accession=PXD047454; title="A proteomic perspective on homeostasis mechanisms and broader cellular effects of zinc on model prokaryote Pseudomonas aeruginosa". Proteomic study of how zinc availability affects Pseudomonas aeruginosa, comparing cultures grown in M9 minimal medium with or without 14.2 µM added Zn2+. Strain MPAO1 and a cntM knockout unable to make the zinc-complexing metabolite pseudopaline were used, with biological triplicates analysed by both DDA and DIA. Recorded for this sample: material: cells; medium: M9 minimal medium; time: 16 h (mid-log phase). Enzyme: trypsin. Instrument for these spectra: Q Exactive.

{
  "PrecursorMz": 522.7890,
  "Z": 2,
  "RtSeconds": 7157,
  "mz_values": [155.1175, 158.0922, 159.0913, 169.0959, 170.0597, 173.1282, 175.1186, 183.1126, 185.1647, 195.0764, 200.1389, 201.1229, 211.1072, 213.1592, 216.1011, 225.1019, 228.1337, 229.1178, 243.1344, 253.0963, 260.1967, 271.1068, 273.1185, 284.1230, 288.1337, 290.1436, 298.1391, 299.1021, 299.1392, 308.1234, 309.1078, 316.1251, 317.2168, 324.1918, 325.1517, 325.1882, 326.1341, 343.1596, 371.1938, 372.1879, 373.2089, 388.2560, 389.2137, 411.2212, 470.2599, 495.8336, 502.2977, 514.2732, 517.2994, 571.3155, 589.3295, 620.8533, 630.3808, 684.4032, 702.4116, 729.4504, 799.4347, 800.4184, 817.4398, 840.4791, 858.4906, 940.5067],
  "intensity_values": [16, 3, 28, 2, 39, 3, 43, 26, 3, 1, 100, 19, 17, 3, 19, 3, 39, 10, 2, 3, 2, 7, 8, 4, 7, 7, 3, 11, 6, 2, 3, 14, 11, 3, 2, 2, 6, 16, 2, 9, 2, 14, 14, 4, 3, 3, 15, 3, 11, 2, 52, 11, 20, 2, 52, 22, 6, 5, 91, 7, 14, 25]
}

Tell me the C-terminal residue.
R, that is, arginine.

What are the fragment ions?
a_2 = 200.1389; y_7 = 817.4398; y_6 = 702.4116; y_5 = 589.3295; y_1 = 175.1186; b_2 = 228.1337; internal LS-H2O = 183.1126; internal LS = 201.1229; b_2-NH3 = 211.1072; b_3 = 343.1596; y_4 = 502.2977; y_3 = 389.2137; internal LD = 229.1178; y_3-NH3 = 372.1879; y_2-NH3 = 273.1185; y_2 = 290.1436; b_3-NH3 = 326.1341; y_7-H2O = 799.4347; y_7-NH3 = 800.4184; internal LV-CO = 185.1647; internal LS-CO = 173.1282; internal LV = 213.1592; y_1-NH3 = 158.0922; prec-NH3^2+ = 514.2732; y_6-H2O = 684.4032; b_3-H2O = 325.1517; y_5-H2O = 571.3155

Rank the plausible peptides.
NLDLSLVDR
Estimated probability: 0.99
Also possible: nothing close
Another precursor seems to contribute: WEVIEAGLK/2 at m/z 522.79, with y_2 = 260.1967; y_3 = 317.2168; y_4 = 388.2560; y_5 = 517.2994; y_6 = 630.3808; y_7 = 729.4504; y_8 = 858.4906